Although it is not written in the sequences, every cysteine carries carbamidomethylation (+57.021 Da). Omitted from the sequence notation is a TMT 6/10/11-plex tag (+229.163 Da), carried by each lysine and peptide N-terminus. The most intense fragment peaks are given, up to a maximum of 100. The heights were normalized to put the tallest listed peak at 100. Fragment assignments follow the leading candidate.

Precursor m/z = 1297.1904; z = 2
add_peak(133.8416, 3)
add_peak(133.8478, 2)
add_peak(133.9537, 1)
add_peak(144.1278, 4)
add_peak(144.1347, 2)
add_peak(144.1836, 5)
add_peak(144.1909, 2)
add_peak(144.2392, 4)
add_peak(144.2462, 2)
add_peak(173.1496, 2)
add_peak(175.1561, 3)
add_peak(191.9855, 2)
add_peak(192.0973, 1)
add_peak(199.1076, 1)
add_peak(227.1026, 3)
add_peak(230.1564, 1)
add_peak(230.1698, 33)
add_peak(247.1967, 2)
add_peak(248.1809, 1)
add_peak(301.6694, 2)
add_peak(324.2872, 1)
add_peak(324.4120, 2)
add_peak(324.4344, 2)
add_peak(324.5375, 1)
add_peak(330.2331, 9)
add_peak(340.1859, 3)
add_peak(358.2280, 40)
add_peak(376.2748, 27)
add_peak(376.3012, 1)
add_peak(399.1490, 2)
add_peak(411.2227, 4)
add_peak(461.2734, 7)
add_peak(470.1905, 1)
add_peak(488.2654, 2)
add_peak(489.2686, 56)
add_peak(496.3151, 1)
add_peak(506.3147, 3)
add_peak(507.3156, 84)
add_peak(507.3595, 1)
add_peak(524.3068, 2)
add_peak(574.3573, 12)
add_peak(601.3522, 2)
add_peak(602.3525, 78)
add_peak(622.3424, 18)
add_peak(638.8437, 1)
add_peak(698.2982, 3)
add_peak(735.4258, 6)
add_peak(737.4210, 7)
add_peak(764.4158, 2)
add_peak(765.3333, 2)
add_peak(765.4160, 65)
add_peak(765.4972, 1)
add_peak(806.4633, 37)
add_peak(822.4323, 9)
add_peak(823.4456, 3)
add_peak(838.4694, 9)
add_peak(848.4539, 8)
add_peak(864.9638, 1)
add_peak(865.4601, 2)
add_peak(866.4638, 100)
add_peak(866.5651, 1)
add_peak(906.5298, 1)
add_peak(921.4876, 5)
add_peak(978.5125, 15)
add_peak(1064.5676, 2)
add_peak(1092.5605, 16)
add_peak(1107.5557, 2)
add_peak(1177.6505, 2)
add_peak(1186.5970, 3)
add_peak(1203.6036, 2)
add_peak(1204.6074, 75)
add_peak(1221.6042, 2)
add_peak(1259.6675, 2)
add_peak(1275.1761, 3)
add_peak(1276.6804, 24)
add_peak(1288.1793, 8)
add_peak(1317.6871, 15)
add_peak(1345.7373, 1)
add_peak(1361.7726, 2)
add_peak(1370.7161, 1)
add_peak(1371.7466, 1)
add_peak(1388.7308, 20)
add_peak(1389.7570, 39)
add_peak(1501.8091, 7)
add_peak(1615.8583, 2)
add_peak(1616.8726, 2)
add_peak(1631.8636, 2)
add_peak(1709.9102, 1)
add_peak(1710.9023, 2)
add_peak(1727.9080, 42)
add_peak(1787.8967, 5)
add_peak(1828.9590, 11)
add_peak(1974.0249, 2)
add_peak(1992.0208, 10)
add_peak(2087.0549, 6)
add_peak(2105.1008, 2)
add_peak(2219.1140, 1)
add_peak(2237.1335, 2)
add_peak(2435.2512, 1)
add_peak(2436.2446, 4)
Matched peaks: 199.1076 is int(TP); 227.1026 is int(PE); 230.1698 is intact tag; 330.2331 is a1; 340.1859 is int(PEI); 358.2280 is b1; 376.2748 is y1; 399.1490 is int(PEGD); 411.2227 is int(PEIA); 461.2734 is a2; 470.1905 is int(PEGDA); 489.2686 is b2; 507.3156 is y2; 524.3068 is int(PEIAL); 574.3573 is a3; 602.3525 is b3; 622.3424 is y3; 735.4258 is y4; 737.4210 is a4; 765.4160 is b4; 806.4633 is y5; 838.4694 is a5; 848.4539 is b5-H2O; 866.4638 is b5; 921.4876 is y6; 978.5125 is y7; 1064.5676 is a7; 1092.5605 is b7; 1107.5557 is y8; 1186.5970 is y9-H2O; 1204.6074 is y9; 1276.6804 is b9; 1288.1793 is precursor-H2O^2+; 1317.6871 is y10; 1361.7726 is a10; 1370.7161 is y11-H2O; 1371.7466 is b10-H2O; 1388.7308 is y11; 1389.7570 is b10; 1501.8091 is y12; 1615.8583 is b12; 1616.8726 is b12 isotope; 1709.9102 is y14-H2O; 1710.9023 is y14-H2O isotope; 1727.9080 is y14; 1787.8967 is b14; 1828.9590 is y15; 1992.0208 is y16; 2087.0549 is b17; 2105.1008 is y17; 2219.1140 is y18-NH3
Candidates:
1. QMIYTPEIALPEGDALDMK - 0.99
Mods: only the fixed ones; Elemental formula: C110[13C]8H191N23[15N]2O35S2; Calculated mass: 2592.3585 Da; Share of listed intensity explained: 90%; Bond coverage: 17 of 18; Protein: DUF4198 domain-containing protein (DQK91_18590, A0A6P1ZCS2); Location: 23-41; Species: Oceanidesulfovibrio marinus; Neutral mass: 2592.366 Da; Cleavage: one end was not made by the enzyme; Order not shown by the fragments: P6-E7

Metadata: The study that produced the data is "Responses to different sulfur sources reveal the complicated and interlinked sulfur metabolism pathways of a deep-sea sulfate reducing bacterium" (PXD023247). Derived from Oceanidesulfovibrio marinus. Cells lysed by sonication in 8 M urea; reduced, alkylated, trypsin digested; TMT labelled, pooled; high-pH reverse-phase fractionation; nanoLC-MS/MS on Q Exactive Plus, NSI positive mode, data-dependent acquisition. The sample: run type: fraction series; strain: CS1; material: cells. Cleavage enzyme: trypsin. Measured on Q Exactive Plus (HCD).